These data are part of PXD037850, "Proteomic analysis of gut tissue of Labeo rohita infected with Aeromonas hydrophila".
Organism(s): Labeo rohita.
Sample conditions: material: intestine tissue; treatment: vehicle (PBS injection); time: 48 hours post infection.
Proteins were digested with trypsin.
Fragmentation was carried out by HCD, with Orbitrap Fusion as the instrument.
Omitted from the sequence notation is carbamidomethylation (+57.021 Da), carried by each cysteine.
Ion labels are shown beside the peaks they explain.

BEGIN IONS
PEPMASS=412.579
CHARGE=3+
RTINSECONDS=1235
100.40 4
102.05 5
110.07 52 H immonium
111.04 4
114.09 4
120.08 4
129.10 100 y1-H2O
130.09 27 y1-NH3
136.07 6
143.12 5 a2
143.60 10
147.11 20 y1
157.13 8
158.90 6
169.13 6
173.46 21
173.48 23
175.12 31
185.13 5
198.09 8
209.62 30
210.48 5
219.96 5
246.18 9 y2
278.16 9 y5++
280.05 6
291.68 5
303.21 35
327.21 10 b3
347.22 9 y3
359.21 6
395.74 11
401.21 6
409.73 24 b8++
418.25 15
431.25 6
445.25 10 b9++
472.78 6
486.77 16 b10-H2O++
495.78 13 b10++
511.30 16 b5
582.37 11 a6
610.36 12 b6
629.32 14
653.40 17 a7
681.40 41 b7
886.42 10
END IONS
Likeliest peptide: GIRPSVAHATVK
Certainty: very strong, 99%
PTMs: none
Elemental formula: C54H94N18O15
Cleavages seen: 8 of 11
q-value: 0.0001